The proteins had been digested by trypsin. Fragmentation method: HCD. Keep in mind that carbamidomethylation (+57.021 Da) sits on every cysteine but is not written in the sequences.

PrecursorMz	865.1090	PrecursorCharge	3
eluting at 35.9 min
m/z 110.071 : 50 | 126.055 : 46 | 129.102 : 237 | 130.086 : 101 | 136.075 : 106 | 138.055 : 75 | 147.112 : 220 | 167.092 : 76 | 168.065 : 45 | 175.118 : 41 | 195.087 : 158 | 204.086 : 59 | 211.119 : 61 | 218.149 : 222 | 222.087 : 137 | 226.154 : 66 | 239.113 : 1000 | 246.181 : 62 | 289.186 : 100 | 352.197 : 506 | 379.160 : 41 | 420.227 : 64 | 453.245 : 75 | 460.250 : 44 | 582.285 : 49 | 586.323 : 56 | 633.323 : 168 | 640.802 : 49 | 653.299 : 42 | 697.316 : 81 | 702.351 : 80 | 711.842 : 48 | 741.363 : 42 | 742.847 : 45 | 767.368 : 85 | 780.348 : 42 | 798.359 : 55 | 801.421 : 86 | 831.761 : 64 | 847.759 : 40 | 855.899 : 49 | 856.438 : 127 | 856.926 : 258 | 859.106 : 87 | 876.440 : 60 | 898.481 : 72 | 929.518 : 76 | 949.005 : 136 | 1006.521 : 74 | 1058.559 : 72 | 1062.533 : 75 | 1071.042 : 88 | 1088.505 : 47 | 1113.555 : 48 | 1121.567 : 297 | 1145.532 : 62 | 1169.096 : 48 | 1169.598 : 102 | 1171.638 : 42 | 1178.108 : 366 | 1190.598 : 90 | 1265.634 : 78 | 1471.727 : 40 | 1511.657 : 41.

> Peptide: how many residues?
The peptide is 23 residues long.

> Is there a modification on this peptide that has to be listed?
No reportable modification.

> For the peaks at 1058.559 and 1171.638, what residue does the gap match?
Observed difference: 113.079. Matching residue: leucine or isoleucine (L/I). Residue mass: 113.084.

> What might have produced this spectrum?
  THLTEDTPKVNADIEKVNQNQAK (99%)

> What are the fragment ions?
imm(H): 110.071
y1-18: 129.102
y1-17: 130.086
y1: 147.112
a2: 211.119
y2: 218.149
int(PK): 226.154
b2: 239.113
b3: 352.197
b4: 453.245
y4: 460.250
b5: 582.285
y10^2: 586.323
b6: 697.316
y6: 702.351
b13^2: 711.842
b7-18: 780.348
b7: 798.359
y7: 801.421
precursor-18^3: 859.106
y16^2: 898.481
y8: 929.518
y17^2: 949.005
y18^2: 1006.521
y9: 1058.559
y19-17^2: 1062.533
y19^2: 1071.042
y20^2: 1121.567
y21-18^2: 1169.096
y21-17^2: 1169.598
y10: 1171.638
y21^2: 1178.108

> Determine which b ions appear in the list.
b2, b3, b4, b5, b6, b7 and b13.

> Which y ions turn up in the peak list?
y1, y2, y4, y6, y7, y8, y9, y10, y16, y17, y18, y19, y20 and y21.